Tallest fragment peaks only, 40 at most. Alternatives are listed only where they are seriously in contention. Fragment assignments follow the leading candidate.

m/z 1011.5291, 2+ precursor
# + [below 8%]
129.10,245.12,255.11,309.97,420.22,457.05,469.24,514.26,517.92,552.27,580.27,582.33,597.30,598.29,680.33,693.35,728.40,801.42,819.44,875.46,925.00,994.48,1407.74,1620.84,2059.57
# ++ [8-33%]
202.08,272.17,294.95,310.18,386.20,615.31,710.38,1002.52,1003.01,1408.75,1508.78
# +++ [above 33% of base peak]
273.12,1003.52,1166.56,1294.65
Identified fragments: 310.18 (y2 +YK) | 552.27 (y4 +NQ) | 680.33 (y5 +Q) | 1166.56 (y9) | 1294.65 (y10 +K) | 1407.74 (y11 +L) | 1508.78 (y12 +T) | 875.46 (y14^2 +LQ) | 202.08 (b2 +NS) | 273.12 (b3 +A) | 386.20 (b4 +L) | 514.26 (b5 +Q) | 615.31 (b6 +T) | 728.40 (b7 +L) | 129.10 (y1-18) | 420.22 (y3-18) | 255.11 (b3-18) | 597.30 (b6-18) | 598.29 (b6-17) | 710.38 (b7-18) | 245.12 (a3) | 1002.52 (parent-18^2) | 1003.01 (parent-17^2)
Candidates, best first: {"NSALQTLKPNFQQNQYK": "99%"}
Modified residues: none | Elemental formula: C89H140N26O28 | Precursor mass error: +5.2 ppm | Backbone bonds with an ion: 10 of 16 | Source protein: Spermatogenesis-associated protein 22 (SPATA22, Q8NHS9) | Residues: 194-210 | Measured neutral mass: 2021.044 Da

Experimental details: Species of origin: Homo sapiens. Enzyme used for proteolysis: trypsin. The fragmentation method was HCD.